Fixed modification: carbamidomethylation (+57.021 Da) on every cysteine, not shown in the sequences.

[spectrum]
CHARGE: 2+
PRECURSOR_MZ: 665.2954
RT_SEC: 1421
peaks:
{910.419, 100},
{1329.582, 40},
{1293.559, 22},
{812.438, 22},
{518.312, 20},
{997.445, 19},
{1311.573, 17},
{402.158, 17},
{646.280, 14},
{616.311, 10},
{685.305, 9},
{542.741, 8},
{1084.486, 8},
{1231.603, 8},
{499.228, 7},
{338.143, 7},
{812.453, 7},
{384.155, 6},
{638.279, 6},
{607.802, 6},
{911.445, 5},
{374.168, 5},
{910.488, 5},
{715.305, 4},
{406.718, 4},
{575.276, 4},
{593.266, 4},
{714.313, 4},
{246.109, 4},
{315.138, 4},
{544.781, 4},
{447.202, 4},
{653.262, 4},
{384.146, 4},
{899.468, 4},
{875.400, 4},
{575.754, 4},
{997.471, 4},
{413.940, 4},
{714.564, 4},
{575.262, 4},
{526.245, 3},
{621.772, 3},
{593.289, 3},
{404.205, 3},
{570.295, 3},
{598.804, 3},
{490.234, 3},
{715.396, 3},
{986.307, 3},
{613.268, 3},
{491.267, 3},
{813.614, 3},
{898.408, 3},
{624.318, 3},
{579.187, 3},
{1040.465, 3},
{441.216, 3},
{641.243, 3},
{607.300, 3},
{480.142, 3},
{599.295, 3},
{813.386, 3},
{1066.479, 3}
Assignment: SGTSSPQS(ph)PVFR (very high)
Modified residues: phosphorylation on S8; Formula: C53H85N16O22P; Monoisotopic mass: 1328.5762 Da; Intensity explained: 59%; Cleavages seen: 7 of 11; Protein: Actin filament-associated protein 1 (AFAP1, Q8N556); Residues whose order the peaks leave open: P6-Q7, P9-R12
Annotation: y7 (910.419), precursor (1329.582), y7-H3PO4 (812.438), y4 (518.312), y8 (997.445), b5-H2O (402.158), precursor-H3PO4++ (616.311), y5 (685.305), y9++ (542.741), y9 (1084.486), y8++ (499.228), y7-H3PO4++ (406.718), y10++ (593.266), b8-H3PO4 (714.313), b3 (246.109), y7-NH3++ (447.202), y8-H3PO4 (899.468), y11++ (621.772), y6-H3PO4 (715.396), y11-NH3++ (613.268), y9-H2O (1066.479)

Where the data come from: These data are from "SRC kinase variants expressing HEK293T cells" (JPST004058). Sample source (organism): Homo sapiens. Sample details: strain: HEK293T; material: cell lysate; extract: TiO2 phosphopeptide enrichment. The sample was digested using trypsin.